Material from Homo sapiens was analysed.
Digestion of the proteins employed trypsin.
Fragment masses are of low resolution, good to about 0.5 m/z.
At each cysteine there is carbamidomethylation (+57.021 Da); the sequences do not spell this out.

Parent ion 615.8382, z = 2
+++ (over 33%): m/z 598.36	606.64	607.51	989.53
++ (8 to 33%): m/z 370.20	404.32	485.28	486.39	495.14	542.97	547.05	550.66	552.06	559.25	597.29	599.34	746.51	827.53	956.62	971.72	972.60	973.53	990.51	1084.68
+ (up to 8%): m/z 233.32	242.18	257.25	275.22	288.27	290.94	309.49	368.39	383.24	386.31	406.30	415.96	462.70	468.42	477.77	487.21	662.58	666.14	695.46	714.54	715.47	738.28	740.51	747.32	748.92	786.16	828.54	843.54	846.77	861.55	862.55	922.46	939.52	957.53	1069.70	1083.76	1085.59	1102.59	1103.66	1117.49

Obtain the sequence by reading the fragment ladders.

The precursor at m/z 615.8382 with charge 2+ has a neutral mass of 1229.662 Da.

Here is the y series, read from the C-terminus and starting from water plus a proton (19.018):
y2 275.22: +256.20 = tentatively K/Q + K/Q
y3 404.32: +129.10 = E
y(n) 746.51: +342.19 = a mass that would fit R + W
y(n) 861.55: +115.04 = D
y(n) 989.53: +127.98 = K/Q
Taking the last y ion from MH+ leaves 241.14 = a mass that would fit K/Q + L/I

b series, reading in from the N-terminus, initial value a proton (1.007):
b2 242.18: +241.17 = a mass that would fit K/Q + L/I
b3 370.20: +128.02 = K/Q
b4 485.28: +115.08 = D
b5 598.36: +113.08 = L/I
b7 827.53: +229.17 = a mass that would fit D + N, or K/Q + T
b8 956.62: +129.09 = E
b9 1084.68: +128.06 = K/Q
Remainder from the last b ion to MH+ minus water: 127.98 = K/Q

Sequence with mass gaps: {241.17}(K/Q)DL{229.17}E(K/Q)(K/Q). Leu and Ile weigh the same, so both are written L.

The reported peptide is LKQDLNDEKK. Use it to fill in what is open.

LK accounts for the 241.17 gap (calc. 241.179).
ND accounts for the 229.17 gap (calc. 229.070).
The whole peptide comes to 1229.662 Da, against 1229.662 measured.

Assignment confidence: 0.99
Fragment assignments: b_2 at 242.18 | y_2-H2O at 257.25 | y_2 at 275.22 | b_3 at 370.20 | y_3-H2O at 386.31 | y_3 at 404.32 | b_4-NH3 at 468.42 | b_4 at 485.28 | b_9²⁺ at 542.97 | y_9²⁺ at 559.25 | b_5 at 598.36 | b_5 isotope at 599.34 | precursor-H2O²⁺ at 606.64 | b_6-NH3 at 695.46 | y_6 at 746.51 | y_6 isotope at 747.32 | b_7 at 827.53 | b_7 isotope at 828.54 | y_7-H2O at 843.54 | y_7 at 861.55 | y_7 isotope at 862.55 | b_8-NH3 at 939.52 | b_8 at 956.62 | b_8 isotope at 957.53 | y_8-NH3 at 972.60 | y_8-NH3 isotope at 973.53 | y_8 at 989.53 | y_8 isotope at 990.51 | b_9 at 1084.68 | b_9 isotope at 1085.59